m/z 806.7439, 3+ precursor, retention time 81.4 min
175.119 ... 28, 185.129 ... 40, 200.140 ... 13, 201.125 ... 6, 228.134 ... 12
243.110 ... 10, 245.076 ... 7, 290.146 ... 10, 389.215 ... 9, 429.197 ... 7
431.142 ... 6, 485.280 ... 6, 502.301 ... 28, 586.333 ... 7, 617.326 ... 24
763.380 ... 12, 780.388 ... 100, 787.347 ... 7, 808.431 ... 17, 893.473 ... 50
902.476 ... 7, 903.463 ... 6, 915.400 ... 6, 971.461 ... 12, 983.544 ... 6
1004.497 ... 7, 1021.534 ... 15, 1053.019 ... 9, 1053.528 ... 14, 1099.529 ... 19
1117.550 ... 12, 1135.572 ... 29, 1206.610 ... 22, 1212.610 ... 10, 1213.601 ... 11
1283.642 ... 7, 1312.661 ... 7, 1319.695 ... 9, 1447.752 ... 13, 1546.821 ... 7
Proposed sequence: ALEDADEKVQLANQIYDLVDR
How sure: confident, 99%
Mods: none
Monoisotopic mass: 2417.2074 Da
Error: +1.0 ppm
Explained intensity: 87%
Backbone bonds with an ion: 17 of 20
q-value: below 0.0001
Source protein: Inhibitor of growth protein 3 (Ing3, Q8VEK6)
Location: 72-92
Organism: Mus musculus
Order not shown by the fragments: A1-L2, A5-D6, E7-K8
Assigned peaks:
mz,ion
175.119,y1
185.129,b2
200.140,int VQ-CO
228.134,int VQ
243.110,int NQ
245.076,int ED
290.146,y2
389.215,y3
429.197,b4
431.142,int EDAD
502.301,y4
617.326,y5
763.380,b14^2
780.388,y6
893.473,y7
902.476,y15^2
971.461,b9
1004.497,y8-NH3
1021.534,y8
1053.019,y18^2
1053.528,y18^2+i
1099.529,b10
1117.550,y19^2
1135.572,y9
1206.610,y10
1212.610,b11
1283.642,b12
1319.695,y11
1447.752,y12
1546.821,y13

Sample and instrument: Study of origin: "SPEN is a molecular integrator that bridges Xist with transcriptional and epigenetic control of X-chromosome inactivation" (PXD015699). The material is from Mus musculus. The sample: material: nuclear extract; extract: GFP-trap immunoprecipitate. Cleavage enzyme: trypsin. MS2 spectra: HCD, acquired on Q Exactive HF-X.